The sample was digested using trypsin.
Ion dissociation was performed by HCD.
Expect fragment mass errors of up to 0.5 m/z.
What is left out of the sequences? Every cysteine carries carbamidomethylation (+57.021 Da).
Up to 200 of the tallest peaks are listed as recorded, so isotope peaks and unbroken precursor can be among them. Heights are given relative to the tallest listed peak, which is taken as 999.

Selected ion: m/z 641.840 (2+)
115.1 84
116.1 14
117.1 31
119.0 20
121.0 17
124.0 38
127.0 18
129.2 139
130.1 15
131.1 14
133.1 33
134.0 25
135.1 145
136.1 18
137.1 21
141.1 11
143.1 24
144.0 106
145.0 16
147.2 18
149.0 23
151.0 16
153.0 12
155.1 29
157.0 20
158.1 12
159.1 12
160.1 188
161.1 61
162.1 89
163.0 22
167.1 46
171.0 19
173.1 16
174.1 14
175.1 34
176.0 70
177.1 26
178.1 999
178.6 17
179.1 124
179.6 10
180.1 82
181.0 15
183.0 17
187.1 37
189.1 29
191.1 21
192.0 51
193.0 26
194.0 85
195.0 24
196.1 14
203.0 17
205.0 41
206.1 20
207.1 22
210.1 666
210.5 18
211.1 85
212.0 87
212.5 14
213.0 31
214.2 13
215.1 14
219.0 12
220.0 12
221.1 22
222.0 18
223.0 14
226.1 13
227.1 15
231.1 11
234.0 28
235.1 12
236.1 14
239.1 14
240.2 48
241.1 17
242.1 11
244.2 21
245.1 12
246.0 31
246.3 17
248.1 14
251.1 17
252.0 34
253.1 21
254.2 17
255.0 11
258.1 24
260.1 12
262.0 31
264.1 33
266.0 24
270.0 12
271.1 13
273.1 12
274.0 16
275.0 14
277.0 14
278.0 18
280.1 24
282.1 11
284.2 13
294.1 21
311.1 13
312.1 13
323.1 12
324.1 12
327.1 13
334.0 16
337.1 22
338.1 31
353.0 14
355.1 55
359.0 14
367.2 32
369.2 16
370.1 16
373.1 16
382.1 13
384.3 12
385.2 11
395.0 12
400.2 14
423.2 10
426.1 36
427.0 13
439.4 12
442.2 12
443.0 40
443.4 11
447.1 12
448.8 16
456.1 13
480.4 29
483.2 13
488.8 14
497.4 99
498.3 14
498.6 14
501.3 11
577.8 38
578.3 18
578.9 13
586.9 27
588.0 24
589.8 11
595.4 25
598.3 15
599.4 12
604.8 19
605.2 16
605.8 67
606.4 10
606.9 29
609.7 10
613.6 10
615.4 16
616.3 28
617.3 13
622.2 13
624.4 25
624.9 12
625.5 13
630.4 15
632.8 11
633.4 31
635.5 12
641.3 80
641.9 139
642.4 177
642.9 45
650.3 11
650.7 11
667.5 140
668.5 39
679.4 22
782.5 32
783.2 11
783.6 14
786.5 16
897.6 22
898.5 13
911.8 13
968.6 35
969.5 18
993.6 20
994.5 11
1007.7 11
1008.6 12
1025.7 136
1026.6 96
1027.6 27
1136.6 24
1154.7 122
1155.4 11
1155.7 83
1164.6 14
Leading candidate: KEGGEDGIPRPK (probable)
Elemental formula: C54H91N17O19 | Calculated monoisotopic mass: 1281.6677 Da | Matched intensity: 14% | Backbone bonds with an ion: 7 of 11 | Neutral mass: 1281.665 Da
Interpreted peaks: y1-H2O = 129.2 | b2-H2O = 240.2 | y2 = 244.2 | b2 = 258.1 | b4-NH3 = 355.1 | y4-NH3 = 480.4 | y4 = 497.4 | y4 iso1 = 498.3 | b6 = 616.3 | b6 iso1 = 617.3 | y6 = 667.5 | y6 iso1 = 668.5 | y7 = 782.5 | y9 = 968.6 | y9 iso1 = 969.5 | y10 = 1025.7 | y10 iso1 = 1026.6 | y11 = 1154.7